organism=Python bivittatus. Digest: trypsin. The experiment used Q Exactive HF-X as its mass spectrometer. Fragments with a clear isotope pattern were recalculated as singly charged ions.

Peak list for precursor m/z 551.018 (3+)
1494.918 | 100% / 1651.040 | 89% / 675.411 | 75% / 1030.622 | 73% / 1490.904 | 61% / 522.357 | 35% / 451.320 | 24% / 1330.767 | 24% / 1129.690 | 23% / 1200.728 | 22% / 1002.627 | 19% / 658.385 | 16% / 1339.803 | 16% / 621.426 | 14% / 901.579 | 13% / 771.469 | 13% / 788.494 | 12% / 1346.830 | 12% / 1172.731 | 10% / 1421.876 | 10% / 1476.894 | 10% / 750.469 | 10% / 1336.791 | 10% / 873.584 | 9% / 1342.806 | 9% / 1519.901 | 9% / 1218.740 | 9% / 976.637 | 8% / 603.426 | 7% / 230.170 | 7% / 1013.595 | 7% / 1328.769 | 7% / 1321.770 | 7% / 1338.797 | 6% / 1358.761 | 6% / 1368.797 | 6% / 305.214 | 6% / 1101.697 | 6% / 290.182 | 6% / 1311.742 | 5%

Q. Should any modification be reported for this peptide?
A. Yes, it has a TMTpro tag on the N-terminus and a TMTpro tag on K9.

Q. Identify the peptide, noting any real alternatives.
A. [TMTpro]-RVDLLEVAK[TMTpro]
Probability: 99%

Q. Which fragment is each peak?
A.
- whole tag, 305.21
- y1+, 451.32
- y2+, 522.36
- y3+, 621.43
- b3-NH3+, 658.39
- b3+, 675.41
- y4+, 750.47
- b4-NH3+, 771.47
- b4+, 788.49
- a5+, 873.58
- b5+, 901.58
- y6+, 976.64
- a6+, 1002.63
- b6-NH3+, 1013.60
- b6+, 1030.62
- a7+, 1101.70
- b7+, 1129.69
- y8-H2O+, 1172.73
- b8+, 1200.73
- p+, 1651.04